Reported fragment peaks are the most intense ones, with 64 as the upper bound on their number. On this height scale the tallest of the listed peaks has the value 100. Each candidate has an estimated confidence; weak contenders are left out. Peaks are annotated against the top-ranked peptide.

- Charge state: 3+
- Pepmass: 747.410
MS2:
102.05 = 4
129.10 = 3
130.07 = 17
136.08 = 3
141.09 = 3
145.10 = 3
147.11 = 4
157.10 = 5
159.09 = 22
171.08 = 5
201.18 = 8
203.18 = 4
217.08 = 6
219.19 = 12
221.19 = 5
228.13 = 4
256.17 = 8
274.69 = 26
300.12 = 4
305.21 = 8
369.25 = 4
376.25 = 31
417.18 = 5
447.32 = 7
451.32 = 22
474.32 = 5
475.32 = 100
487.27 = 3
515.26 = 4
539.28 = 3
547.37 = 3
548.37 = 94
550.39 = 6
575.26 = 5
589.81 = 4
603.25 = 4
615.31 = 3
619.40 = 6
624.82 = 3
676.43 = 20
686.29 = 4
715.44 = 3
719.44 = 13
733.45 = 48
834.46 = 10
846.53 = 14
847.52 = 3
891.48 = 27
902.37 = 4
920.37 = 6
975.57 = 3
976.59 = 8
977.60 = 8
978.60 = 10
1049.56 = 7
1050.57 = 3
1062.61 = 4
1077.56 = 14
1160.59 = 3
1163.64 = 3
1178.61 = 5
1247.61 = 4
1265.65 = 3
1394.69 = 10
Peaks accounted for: 451.32 y_1, 548.37 y_2, 274.69 y_2²⁺, 619.40 y_3, 676.43 y_4, 733.45 y_5, 846.53 y_6, 975.57 y_7, 1062.61 y_8, 1163.64 y_9, 376.25 b_1, 475.32 b_2, 719.44 b_4, 834.46 b_5, 891.48 b_6, 1077.56 b_7, 1178.61 b_8, 1265.65 b_9, 1394.69 b_10, 1160.59 b_8-H2O, 447.32 a_2, 217.08 int. SE, 228.13 int. LGG, 417.18 int. PFN(deam)G, 603.25 int. PFN(deam)GW, 102.05 Imm-E, 159.09 Imm-W, 305.21 cleaved tag
Rank 1: (itraq8)-AVPFN(deam)GWTSELGGAPK(itraq8)
Match confidence: high, 99%
Elemental formula: C89[13C]14H158N24[15N]2O29
Share of listed intensity explained: 74%
Protein match: ATP synthase subunit gamma, mitochondrial (PHATRDRAFT_18398, B7FTE2)
Residues: 64-79
Species: Phaeodactylum tricornutum
Neutral mass: 2239.208 Da

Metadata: The sample derives from Phaeodactylum tricornutum. Conditions of this sample: material: cells. Protease: trypsin. The data come from LTQ Orbitrap Velos.